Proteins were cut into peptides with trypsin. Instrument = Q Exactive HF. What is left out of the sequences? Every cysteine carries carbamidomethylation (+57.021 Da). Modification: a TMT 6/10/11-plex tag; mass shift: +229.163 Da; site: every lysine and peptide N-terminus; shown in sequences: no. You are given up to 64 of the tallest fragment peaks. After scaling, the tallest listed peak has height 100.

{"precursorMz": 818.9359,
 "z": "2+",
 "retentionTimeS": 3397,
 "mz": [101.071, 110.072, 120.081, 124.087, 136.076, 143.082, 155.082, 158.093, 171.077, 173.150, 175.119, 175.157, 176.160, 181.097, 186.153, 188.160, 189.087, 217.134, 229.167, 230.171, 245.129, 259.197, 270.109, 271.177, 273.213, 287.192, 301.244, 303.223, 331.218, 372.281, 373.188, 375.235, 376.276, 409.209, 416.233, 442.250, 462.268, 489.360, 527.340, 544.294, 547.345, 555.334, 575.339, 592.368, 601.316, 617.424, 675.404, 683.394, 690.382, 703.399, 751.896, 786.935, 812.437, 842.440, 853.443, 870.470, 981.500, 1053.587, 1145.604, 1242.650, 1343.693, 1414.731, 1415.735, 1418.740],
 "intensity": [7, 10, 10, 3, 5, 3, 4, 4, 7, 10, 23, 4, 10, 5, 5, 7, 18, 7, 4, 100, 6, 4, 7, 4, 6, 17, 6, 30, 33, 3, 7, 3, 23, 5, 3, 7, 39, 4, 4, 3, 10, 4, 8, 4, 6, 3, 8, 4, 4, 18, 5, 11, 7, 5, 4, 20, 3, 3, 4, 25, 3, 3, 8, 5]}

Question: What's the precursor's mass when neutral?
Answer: The calculation (m/z − 1.00728) × 2 returns 1635.857 Da.

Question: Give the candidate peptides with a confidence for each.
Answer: TPFQPM[Oxidation]LDSSIR (confident, 99%)

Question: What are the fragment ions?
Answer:
immonium Q	101.07
immonium F	120.08
y1-NH3	158.09
y1	175.12
whole tag	230.17
y2-NH3	271.18
a1	303.22
b1	331.22
PFQ internal	373.19
y3	375.24
y4	462.27
a3	547.35
b3	575.34
a4	675.40
y6	690.38
b4	703.40
parent-CH4SO^2	786.94
y8-CH4SO	870.47
y10-CH4SO	1145.60
y11-CH4SO	1242.65

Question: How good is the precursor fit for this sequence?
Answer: By calculation the m/z is 818.9319, which means an error of +4.8 ppm.